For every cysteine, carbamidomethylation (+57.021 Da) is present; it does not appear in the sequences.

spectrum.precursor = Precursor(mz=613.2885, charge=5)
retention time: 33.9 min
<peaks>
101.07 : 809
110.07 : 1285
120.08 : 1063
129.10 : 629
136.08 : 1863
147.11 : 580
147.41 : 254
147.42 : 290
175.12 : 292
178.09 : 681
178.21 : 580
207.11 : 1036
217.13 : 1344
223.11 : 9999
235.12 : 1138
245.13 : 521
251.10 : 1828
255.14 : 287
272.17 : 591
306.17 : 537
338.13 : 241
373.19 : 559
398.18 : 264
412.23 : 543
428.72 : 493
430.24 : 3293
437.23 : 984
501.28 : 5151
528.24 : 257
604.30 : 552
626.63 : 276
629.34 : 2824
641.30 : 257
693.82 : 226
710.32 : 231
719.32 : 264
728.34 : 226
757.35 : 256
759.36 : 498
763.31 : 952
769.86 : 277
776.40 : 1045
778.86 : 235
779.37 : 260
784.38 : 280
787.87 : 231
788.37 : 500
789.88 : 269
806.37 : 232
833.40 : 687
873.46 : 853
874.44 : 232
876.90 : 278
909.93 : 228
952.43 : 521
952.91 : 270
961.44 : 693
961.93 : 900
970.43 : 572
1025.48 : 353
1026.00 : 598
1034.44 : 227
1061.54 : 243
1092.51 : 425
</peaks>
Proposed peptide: YSFMPHYPSSSLSSGHVHSTPFQAGTPR
Chance of being right: 90%
Theoretical neutral mass: 3061.4141 Da
Error: -2.6 ppm
Explained intensity: 75%
Cleavages seen: 12 of 27
Peptide ends: one end was not made by the enzyme
Interpreted peaks:
<peaks>
101.07 : 809 Imm-Q
110.07 : 1285 Imm-H
120.08 : 1063 Imm-F
129.10 : 629 none
136.08 : 1863 Imm-Y
147.11 : 580 none
147.41 : 254 none
147.42 : 290 none
175.12 : 292 y1
178.09 : 681 none
178.21 : 580 none
207.11 : 1036 y4-NH3(2+)
217.13 : 1344 int PF-CO
223.11 : 9999 a2
235.12 : 1138 int PH
245.13 : 521 int PF
251.10 : 1828 b2
255.14 : 287 y2-NH3
272.17 : 591 y2
306.17 : 537 y6-H2O(2+)
338.13 : 241 none
373.19 : 559 int PFQ
398.18 : 264 int PHY
412.23 : 543 y4-H2O
428.72 : 493 y8-NH3(2+)
430.24 : 3293 y4
437.23 : 984 y8(2+)
501.28 : 5151 y5
528.24 : 257 none
604.30 : 552 none
626.63 : 276 none
629.34 : 2824 y6
641.30 : 257 none
693.82 : 226 none
710.32 : 231 none
719.32 : 264 none
728.34 : 226 none
757.35 : 256 none
759.36 : 498 none
763.31 : 952 b6
769.86 : 277 none
776.40 : 1045 y7
778.86 : 235 none
779.37 : 260 none
784.38 : 280 none
787.87 : 231 none
788.37 : 500 none
789.88 : 269 y15(2+)
806.37 : 232 none
833.40 : 687 y16(2+)
873.46 : 853 y8
874.44 : 232 none
876.90 : 278 none
909.93 : 228 none
952.43 : 521 none
952.91 : 270 none
961.44 : 693 none
961.93 : 900 none
970.43 : 572 none
1025.48 : 353 none
1026.00 : 598 none
1034.44 : 227 none
1061.54 : 243 y10
1092.51 : 425 none
</peaks>

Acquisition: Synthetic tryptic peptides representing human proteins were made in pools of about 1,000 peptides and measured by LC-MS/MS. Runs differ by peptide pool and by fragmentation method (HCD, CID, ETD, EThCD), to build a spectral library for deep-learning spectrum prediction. The sample: run type: standard; material: synthetic tryptic peptide pool. Instrument and fragmentation method: Orbitrap Fusion ETD, HCD. The peptides are synthetic standards.